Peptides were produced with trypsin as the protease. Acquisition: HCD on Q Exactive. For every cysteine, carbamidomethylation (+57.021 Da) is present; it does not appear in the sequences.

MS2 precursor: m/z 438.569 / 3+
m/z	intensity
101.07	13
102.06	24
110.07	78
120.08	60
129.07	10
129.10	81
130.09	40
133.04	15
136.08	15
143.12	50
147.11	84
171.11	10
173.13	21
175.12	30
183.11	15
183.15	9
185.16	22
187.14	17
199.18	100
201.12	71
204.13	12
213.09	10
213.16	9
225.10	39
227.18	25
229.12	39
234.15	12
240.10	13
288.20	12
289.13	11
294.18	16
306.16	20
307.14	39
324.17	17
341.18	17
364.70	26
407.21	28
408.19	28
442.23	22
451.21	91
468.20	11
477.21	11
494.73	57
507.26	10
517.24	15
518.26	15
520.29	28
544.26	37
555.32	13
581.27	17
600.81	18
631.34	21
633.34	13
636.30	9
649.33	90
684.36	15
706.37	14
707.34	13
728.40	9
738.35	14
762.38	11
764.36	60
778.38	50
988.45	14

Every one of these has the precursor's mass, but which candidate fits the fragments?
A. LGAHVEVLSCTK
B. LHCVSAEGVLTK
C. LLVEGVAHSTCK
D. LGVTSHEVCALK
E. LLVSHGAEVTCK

Candidate E.

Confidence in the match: 0.99
Fragment assignments: 147.11: y1 | 307.14: y2 | 408.19: y3 | 507.26: y4 | 636.30: y5 | 707.34: y6 | 764.36: y7 | 451.21: y8(2+) | 988.45: y9 | 494.73: y9(2+) | 544.26: y10(2+) | 600.81: y11(2+) | 227.18: b2 | 129.10: y1-H2O | 130.09: y1-NH3 | 289.13: y2-H2O | 199.18: a2 | 306.16: int. VSH-H2O | 324.17: int. VSH | 102.06: Imm-E | 110.07: Imm-H | 133.04: Imm-C(cam)
Likely interfering peptide: KPDTIEVQQMK (3+, m/z 439.57): 341.18: b3 | 442.23: b4 | 555.32: b5 | 633.34: y5 | 684.36: b6 | 762.38: y6